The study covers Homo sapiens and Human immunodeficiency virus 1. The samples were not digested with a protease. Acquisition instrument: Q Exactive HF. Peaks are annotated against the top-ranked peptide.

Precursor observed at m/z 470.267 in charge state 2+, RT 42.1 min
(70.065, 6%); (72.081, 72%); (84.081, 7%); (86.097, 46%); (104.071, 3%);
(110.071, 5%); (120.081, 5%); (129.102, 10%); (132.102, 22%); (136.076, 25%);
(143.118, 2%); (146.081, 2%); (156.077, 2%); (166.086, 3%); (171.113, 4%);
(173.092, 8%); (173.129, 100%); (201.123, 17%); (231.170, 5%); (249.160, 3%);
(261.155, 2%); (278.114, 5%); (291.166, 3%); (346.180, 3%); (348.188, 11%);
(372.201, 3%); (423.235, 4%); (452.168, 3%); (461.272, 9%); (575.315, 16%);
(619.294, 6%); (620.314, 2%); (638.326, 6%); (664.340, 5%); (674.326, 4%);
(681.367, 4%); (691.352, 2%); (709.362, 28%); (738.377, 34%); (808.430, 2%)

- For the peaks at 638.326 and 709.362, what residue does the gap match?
  A residue mass of 71.037, that of alanine (A), matches the observed gap of 71.036.

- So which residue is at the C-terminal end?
  Leucine or isoleucine [L/I].

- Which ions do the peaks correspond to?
  * 173.129 = int. LS-CO
* 72.081 = imm. V
* 86.097 = imm. L/I
* 709.362 = b7+
* 132.102 = y1+
* 201.123 = int. LS
* 173.092 = b2+
* 638.326 = b6+
* 231.170 = y2+
* 110.071 = imm. H
* 681.367 = a7+
* 171.113 = int. AV
* 423.235 = b4+
* 346.180 = b7-H2O++
* 143.118 = int. AV-CO
* 691.352 = b7-H2O+
* 808.430 = b8+
* 620.314 = b6-H2O+

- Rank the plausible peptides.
  TAHLSQAVL (confidence 0.99)